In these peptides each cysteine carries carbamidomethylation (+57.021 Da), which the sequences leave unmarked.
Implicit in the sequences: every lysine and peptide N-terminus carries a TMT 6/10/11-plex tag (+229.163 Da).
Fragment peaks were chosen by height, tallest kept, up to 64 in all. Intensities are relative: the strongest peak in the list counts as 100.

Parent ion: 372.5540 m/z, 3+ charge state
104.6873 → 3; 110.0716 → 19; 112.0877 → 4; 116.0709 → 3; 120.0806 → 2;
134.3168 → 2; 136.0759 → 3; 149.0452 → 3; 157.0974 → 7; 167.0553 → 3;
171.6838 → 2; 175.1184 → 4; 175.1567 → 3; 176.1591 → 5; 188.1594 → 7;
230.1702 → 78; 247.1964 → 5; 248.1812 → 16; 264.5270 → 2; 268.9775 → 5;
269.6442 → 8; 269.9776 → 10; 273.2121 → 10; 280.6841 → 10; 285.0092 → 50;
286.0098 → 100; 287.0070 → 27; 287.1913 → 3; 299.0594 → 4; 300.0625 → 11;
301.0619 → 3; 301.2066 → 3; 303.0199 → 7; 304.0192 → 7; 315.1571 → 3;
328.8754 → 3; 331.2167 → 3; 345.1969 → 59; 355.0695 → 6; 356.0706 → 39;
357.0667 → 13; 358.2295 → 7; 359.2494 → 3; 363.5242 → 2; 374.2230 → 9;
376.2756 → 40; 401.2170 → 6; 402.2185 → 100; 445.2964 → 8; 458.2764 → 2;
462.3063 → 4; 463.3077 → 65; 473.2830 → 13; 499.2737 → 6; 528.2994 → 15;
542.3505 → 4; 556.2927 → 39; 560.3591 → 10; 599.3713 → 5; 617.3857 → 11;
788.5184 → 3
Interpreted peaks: 376.2756 y1 +K, 463.3077 y2 +S, 560.3591 y3 +P, 280.6841 y3^2, 617.3857 y4 +G, 345.1969 b1 +N(+0.98), 402.2185 b2 +G, 499.2737 b3 +P, 556.2927 b4 +G, 359.2494 y1-17, 445.2964 y2-18, 542.3505 y3-18, 599.3713 y4-18, 374.2230 a2, 528.2994 a4, 230.1702 whole tag
Shortlist: {"N(+0.98)GPGPSK": "99%"}
PTMs: deamidation on N1
Chemical formula: C43[13C]8H84N10[15N]2O15
Precursor mass error: +1.2 ppm
Share of listed intensity explained: 51%
Cleavages seen: 6 of 6

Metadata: The sample derives from Canis lupus familiaris. Plasma proteome profiles of dogs with pyometra, a uterine inflammatory disease from secondary bacterial infection, were compared with clinically healthy dogs. Six healthy and six affected bitches were analysed with TMT sixplex labelling, with a pooled internal standard in each set. Proteolysis: trypsin. Note that the instrument was Q Exactive Plus.